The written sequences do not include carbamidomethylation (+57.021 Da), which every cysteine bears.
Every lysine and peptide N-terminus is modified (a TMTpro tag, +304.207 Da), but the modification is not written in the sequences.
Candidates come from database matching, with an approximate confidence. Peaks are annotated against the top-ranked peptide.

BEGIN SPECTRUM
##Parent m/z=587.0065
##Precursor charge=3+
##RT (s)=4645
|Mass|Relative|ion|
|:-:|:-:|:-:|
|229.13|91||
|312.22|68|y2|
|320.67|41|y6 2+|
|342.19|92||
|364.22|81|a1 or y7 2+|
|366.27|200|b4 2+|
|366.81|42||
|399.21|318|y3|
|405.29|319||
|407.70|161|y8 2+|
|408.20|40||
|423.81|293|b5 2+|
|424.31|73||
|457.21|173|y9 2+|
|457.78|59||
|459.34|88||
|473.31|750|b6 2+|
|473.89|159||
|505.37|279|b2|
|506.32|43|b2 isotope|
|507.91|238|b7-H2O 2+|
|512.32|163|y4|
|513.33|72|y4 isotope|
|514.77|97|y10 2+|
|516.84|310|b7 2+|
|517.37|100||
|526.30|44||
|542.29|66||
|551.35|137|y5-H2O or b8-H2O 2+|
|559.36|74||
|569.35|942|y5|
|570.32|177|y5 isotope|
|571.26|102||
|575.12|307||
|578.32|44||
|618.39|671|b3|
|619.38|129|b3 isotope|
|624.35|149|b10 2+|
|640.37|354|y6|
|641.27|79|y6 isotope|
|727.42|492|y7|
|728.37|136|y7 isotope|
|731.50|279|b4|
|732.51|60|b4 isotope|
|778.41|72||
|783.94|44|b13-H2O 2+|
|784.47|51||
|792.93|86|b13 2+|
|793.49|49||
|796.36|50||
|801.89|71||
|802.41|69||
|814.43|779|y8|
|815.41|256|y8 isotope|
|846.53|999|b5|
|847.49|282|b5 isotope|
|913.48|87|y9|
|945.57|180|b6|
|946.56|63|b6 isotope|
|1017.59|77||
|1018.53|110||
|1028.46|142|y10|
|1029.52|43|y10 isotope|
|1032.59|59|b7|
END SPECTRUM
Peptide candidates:
- SILLDVSSAGLSHR | near certain
Modified residues: only the fixed ones; Molecular formula: C70[13C]7H132N20[15N]2O24; Calculated monoisotopic mass: 1757.9960 Da; Share of listed intensity explained: 82%; Bond coverage: 12 of 13; Source protein: Thymidylate kinase (tmk, A0A291QD58); Taxon: Streptomyces formicae

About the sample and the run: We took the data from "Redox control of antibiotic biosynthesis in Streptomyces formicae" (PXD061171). Taxon: Streptomyces formicae. Sample conditions: material: whole-cell biomass; medium: SFM agar; time: 5 days growth. For digestion, trypsin was used. The fragmentation method was CID, and the measurements were made on Orbitrap Eclipse. MS2 resolution: low (0.5 m/z tolerance).